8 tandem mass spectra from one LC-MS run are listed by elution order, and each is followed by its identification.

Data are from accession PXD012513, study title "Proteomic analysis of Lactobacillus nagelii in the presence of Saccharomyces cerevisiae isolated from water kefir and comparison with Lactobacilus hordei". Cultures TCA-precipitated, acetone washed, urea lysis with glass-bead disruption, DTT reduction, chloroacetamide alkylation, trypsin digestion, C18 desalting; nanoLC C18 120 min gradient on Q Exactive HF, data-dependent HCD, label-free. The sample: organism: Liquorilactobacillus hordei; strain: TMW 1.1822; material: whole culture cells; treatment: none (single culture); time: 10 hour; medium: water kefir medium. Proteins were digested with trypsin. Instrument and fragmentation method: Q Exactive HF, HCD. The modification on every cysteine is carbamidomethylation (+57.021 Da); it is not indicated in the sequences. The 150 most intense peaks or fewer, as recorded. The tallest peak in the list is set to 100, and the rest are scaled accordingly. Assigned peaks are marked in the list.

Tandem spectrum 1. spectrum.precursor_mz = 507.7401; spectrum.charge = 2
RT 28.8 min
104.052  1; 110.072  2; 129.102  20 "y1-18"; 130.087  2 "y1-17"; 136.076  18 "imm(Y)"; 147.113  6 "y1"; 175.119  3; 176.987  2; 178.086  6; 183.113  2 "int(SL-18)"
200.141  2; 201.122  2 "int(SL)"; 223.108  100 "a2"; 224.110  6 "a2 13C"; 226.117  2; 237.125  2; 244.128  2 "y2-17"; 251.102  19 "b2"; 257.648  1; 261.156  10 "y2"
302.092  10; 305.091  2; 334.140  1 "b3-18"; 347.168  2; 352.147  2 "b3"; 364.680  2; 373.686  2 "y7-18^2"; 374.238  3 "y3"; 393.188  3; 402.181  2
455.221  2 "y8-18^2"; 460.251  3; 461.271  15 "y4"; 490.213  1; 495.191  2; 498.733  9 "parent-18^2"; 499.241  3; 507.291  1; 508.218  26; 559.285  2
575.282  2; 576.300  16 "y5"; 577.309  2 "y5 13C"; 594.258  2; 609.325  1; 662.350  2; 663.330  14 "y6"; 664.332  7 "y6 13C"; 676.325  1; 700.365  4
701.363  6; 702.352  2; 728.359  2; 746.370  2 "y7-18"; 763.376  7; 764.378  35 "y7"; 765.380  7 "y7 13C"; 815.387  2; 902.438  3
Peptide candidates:
1. SYTSN[+0.9840]SLNK: 99%

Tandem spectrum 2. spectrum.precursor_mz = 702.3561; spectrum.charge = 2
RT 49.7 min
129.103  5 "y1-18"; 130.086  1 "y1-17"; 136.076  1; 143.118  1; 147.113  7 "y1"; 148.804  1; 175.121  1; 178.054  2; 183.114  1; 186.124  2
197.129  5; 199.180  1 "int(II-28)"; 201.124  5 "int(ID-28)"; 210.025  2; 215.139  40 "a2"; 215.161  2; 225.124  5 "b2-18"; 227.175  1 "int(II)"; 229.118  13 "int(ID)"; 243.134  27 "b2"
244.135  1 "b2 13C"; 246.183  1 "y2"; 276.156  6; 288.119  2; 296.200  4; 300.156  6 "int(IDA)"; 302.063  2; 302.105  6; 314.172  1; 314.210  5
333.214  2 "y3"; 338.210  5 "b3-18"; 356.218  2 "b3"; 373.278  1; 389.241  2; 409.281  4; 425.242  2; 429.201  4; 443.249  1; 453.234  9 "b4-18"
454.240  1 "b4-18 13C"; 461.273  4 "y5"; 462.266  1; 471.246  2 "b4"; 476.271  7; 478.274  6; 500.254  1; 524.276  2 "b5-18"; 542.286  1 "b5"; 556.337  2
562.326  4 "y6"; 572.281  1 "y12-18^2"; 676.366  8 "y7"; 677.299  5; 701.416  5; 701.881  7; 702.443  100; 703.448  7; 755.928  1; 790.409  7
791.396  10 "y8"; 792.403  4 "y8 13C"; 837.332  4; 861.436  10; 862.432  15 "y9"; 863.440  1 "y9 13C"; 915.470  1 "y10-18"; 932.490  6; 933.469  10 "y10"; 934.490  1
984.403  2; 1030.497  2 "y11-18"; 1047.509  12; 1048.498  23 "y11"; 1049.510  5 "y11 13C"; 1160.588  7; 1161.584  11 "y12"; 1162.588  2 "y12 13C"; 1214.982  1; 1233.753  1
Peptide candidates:
1. EIIDAAN[+0.9840]NTGASVK: 95%

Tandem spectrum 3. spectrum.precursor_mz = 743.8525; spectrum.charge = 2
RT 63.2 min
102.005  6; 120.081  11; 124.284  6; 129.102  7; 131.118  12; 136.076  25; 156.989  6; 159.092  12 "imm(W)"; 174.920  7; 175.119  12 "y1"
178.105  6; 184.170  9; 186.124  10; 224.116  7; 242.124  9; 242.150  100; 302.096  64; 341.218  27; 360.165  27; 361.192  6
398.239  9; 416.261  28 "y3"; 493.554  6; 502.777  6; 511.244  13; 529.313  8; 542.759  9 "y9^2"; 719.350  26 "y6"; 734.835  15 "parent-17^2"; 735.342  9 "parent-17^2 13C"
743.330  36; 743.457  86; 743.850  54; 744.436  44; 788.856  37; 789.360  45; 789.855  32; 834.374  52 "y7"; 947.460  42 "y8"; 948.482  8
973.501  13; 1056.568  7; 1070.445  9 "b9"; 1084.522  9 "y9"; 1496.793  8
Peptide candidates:
1. WTNHIDGMDQLR via the M+1 peak: 99%

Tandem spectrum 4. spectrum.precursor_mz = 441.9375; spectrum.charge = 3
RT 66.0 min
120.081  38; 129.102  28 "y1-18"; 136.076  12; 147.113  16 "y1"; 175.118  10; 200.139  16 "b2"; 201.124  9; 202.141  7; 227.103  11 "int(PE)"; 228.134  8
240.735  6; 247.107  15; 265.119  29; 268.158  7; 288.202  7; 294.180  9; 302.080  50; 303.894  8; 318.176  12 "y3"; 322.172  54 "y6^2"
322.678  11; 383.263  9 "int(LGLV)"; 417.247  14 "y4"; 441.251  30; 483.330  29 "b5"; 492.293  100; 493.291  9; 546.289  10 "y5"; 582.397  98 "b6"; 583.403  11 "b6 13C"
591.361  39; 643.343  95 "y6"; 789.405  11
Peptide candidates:
1. KALGLVVPEVNGK: 99%
Peptide ends: one end was not made by the enzyme

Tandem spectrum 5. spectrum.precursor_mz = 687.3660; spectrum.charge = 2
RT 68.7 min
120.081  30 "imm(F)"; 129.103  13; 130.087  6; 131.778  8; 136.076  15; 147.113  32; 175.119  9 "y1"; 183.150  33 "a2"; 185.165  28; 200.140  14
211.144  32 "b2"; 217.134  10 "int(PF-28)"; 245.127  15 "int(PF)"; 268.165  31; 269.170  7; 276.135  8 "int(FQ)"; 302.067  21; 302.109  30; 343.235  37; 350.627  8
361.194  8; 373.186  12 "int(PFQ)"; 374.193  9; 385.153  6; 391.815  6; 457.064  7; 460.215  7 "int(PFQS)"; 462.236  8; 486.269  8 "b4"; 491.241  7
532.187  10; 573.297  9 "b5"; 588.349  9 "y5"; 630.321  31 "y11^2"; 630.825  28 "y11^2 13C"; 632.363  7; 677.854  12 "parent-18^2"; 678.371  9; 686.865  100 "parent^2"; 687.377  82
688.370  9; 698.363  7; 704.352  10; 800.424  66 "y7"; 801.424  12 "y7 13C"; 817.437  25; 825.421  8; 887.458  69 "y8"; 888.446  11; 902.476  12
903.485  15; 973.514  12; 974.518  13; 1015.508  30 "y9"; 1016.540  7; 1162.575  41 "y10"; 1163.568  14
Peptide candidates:
1. LPFQSPDTVVNR via the M+1 peak: 99%

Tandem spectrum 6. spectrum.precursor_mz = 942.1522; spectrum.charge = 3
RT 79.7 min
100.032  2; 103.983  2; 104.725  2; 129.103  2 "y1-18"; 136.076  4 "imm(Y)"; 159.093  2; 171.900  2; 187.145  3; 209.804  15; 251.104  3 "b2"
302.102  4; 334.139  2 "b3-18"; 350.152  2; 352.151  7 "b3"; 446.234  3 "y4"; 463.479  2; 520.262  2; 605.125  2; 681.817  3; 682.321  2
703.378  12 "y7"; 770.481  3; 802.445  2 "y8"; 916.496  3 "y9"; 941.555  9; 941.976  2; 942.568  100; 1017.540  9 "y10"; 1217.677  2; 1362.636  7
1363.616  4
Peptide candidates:
1. SYTIQLADESQKEITVTNVSGINNAK via the M+1 peak: 90%

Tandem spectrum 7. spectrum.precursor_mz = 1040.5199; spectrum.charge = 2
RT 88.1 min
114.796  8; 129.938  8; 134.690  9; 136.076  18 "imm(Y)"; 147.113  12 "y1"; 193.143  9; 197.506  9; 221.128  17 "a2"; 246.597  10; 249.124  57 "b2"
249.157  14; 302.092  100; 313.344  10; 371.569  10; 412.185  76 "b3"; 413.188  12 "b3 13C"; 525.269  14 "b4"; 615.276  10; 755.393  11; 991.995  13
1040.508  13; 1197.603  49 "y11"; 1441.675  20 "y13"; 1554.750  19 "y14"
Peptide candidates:
1. TFYILDEPTTGLHTDDIK via the M+1 peak: 90%

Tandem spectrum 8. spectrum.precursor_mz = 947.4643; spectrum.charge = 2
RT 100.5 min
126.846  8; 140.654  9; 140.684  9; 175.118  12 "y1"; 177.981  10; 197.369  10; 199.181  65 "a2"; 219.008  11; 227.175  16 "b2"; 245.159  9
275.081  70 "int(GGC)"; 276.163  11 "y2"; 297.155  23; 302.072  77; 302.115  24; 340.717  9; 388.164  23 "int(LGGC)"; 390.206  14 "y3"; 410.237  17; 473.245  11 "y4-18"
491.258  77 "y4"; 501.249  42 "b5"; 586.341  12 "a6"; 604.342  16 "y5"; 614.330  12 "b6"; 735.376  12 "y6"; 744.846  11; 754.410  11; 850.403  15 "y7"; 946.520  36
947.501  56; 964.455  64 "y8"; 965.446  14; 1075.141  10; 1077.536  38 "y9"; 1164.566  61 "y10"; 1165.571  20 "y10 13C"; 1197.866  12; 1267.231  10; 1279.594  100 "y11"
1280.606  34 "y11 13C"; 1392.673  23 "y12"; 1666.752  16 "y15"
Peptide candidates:
1. LLGGCIDSLNDMLTNTR via the M+1 peak: 99%